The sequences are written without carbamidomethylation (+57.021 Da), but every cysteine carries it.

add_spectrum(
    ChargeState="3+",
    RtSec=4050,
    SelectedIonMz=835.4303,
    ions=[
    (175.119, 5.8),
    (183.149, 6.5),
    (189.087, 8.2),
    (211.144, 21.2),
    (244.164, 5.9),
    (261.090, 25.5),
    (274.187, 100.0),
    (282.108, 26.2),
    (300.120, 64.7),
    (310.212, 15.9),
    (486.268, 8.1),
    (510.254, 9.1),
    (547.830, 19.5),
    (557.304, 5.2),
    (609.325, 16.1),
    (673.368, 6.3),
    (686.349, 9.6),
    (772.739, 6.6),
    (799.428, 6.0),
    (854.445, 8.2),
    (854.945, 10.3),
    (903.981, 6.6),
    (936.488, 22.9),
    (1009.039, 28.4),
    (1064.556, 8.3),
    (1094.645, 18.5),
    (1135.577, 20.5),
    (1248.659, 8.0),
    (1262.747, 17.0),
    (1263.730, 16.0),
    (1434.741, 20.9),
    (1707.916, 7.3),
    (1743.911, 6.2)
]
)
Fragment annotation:
y1 175.12
y2 274.19
y4 486.27
y5 557.30
y6 686.35
y7 799.43
y8 936.49
y9 1064.56
y10 1135.58
y11 1248.66
y12 1434.74
y15++ 854.45
y16++ 903.98
y18++ 1009.04
y21+++ 772.74
b2 189.09
int PL-CO 183.15
int PL 211.14
int PSD-H2O 282.11
int PSD 300.12
int PLV 310.21
int PSDPL 510.25
int PSDPLV 609.33
y15++ M+1 854.95
Proposed sequence: STPSDPLVTTAWLAQHLEAPDVR
Reliability: 99%
Elemental formula: C111H174N30O36
Theoretical neutral mass: 2503.2707 Da
Error: -0.7 ppm
Intensity explained: 78%
Organism: Caulobacter vibrioides
Neutral mass: 2503.269 Da
Order not shown by the fragments: S1-T2, P3-D5, P6-L7, T9-A11, P20-D21

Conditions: Species of origin: Caulobacter vibrioides. Conditions of this sample: strain: NA1000 derivative; material: cells; extract: anti-FLAG co-immunoprecipitation after formaldehyde crosslinking. Proteins were subjected to digestion with trypsin. Spectra were acquired by HCD fragmentation; the instrument was Q Exactive Plus.